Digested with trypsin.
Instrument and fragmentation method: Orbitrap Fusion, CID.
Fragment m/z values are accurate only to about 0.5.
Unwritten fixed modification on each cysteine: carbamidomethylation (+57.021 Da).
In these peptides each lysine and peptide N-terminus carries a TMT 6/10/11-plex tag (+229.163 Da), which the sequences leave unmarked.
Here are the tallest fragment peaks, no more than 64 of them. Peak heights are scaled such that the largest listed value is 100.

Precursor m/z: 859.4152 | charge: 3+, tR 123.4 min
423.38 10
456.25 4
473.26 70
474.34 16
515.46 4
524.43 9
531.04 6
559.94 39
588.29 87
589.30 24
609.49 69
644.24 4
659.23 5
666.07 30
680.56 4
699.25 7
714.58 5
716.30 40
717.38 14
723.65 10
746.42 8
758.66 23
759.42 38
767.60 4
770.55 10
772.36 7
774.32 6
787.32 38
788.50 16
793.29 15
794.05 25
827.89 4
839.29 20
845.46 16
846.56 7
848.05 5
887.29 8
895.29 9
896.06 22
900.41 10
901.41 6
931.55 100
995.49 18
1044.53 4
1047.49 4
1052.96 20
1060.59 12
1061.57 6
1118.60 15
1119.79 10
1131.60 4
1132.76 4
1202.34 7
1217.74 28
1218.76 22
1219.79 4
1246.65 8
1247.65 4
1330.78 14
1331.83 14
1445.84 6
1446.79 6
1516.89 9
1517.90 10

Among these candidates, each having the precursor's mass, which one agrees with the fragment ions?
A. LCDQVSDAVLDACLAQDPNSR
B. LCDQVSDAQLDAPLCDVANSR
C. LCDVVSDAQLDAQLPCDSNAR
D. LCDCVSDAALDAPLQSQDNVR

LCDQVSDAVLDACLAQDPNSR, choice A. Matching the b and y ions to the spectrum gives 18 for A, 9 for B, 10 for C and 3 for D.

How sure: 99%
Peak labels: 473.26: y4+ | 588.29: y5+ | 716.30: y6+ | 787.32: y7+ | 900.41: y8+ | 1060.59: y9+ | 531.04: y9++ | 1131.60: y10+ | 1246.65: y11+ | 680.56: y12++ | 746.42: b4+ | 845.46: b5+ | 423.38: b5++ | 1047.49: b7+ | 524.43: b7++ | 1118.60: b8+ | 559.94: b8++ | 1217.74: b9+ | 609.49: b9++ | 1330.78: b10+ | 666.07: b10++ | 1445.84: b11+ | 723.65: b11++ | 1516.89: b12+ | 839.29: b13++ | 895.29: b14++ | 1052.96: b17++ | 456.25: y4-NH3+ | 699.25: y6-NH3+ | 714.58: b11-H2O++ | 474.34: y4+ isotope | 589.30: y5+ isotope | 717.38: y6+ isotope | 788.50: y7+ isotope | 846.56: b5+ isotope | 901.41: y8+ isotope | 1061.57: y9+ isotope | 1119.79: b8+ isotope | 1132.76: y10+ isotope | 1218.76: b9+ isotope | 1247.65: y11+ isotope | 1331.83: b10+ isotope | 1446.79: b11+ isotope | 1517.90: b12+ isotope